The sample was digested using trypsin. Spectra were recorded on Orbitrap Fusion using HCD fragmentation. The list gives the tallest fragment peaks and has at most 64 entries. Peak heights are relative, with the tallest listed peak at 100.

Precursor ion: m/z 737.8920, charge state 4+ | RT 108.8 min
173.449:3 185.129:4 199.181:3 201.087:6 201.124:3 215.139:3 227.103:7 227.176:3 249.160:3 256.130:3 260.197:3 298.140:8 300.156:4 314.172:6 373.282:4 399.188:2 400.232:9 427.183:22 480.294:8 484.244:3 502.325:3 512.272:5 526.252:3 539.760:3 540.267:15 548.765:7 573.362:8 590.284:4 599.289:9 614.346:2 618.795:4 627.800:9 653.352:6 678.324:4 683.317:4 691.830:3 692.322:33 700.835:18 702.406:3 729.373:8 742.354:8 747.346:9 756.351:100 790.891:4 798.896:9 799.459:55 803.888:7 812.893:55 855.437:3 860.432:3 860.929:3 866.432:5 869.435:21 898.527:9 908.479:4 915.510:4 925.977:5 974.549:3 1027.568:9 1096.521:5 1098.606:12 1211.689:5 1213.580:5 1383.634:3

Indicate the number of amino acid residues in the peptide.
It contains 27 residues.

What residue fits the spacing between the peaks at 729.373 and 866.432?
The spacing of 137.059 matches histidine (H), whose residue mass is 137.059.

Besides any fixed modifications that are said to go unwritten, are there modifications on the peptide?
Negative.

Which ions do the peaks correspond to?
756.35 (b_14 2+) | 812.89 (b_15 2+) | 799.46 (y_7) | 692.32 (b_13 2+) | 427.18 (int PEAE) | 869.44 (b_16 2+) | 540.27 (int PEAEI) | 1098.61 (y_10) | 1027.57 (y_9) | 599.29 (b_11 2+) | 400.23 (y_7 2+) | 747.35 (b_14-H2O 2+) | 627.80 (b_12 2+) | 898.53 (y_8) | 298.14 (int PEA) | 573.36 (y_5) | 729.37 (b_7) | 227.10 (int PE) | 803.89 (b_15-H2O 2+) | 548.77 (b_10 2+) | 201.09 (int AE) | 314.17 (int LAE) | 653.35 (int PEAEIL) | 1211.69 (y_11) | 866.43 (b_8) | 1096.52 (b_10) | 925.98 (b_17 2+) | 590.28 (b_11-H2O 2+) | 683.32 (b_13-H2O 2+) | 185.13 (int LA) | 373.28 (y_3) | 618.80 (b_12-H2O 2+) | 300.16 (int AEV) | 860.93 (b_16-NH3 2+) | 1383.63 (b_13) | 227.18 (int LL) | 539.76 (b_10-H2O 2+) | 502.33 (y_4) | 260.20 (y_2) | 702.41 (y_6) | 199.18 (int LL-CO) | 860.43 (b_16-H2O 2+) | 484.24 (b_9 2+) | 614.35 (b_6)

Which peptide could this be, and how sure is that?
GRVLGMDHTETGEQLLLAEVPEAEILK
Posterior probability: 0.99
Other contenders: nothing close

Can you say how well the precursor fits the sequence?
Theoretical m/z 737.8904; mass error +2.2 ppm.

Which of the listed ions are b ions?
b6, b7, b8, b9, b10, b11, b12, b13, b14, b15, b16 and b17.

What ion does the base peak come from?
Assignment for m/z 756.351: b_14 2+, i.e. the first 14 residues (GRVLGMDHTETGEQ), charge 2+.